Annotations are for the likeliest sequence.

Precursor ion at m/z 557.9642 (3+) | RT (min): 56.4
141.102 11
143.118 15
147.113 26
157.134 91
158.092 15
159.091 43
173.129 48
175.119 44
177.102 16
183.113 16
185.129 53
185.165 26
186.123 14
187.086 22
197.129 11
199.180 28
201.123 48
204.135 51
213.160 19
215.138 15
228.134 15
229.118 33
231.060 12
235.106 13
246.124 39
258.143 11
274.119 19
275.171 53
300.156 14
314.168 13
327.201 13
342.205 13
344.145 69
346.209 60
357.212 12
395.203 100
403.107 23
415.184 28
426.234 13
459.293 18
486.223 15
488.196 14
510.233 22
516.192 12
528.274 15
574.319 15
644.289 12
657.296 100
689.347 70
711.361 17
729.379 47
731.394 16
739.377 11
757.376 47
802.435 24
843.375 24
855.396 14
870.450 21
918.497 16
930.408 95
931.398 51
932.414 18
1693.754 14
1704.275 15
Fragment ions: 147.11 -> y1, 204.14 -> y2, 275.17 -> y3, 346.21 -> y4, 459.29 -> y5, 574.32 -> y6, 689.35 -> y7, 802.44 -> y8, 357.21 -> b3, 644.29 -> b6, 757.38 -> b7, 870.45 -> b8, 186.12 -> y2-H2O, 258.14 -> y3-NH3, 729.38 -> a7, 300.16 -> int. DIA, 342.21 -> int. LLD, 344.15 -> int. IDD, 403.11 -> int. DDDG, 415.18 -> int. DDIA
Candidate peptides:
1. KIDDDGLLLDDIAAGK	almost certain, 99%
Elemental formula: C72H122N18O27 | Error: -1.1 ppm | Neutral mass: 1670.871 Da

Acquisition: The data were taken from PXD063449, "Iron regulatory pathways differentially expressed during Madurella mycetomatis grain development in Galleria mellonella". Source organism: Madurella mycetomatis. Conditions of this sample: strain: MM55; material: mycelia; treatment: iron limitation; time: 7 days; medium: iron-deplete yeast nitrogen base with glucose and glutamine, pH 6.5; extract: SDS lysate, FASP tryptic digest. Protein digestion was performed with trypsin. Instrument used: Q Exactive. Fragmentation used: HCD.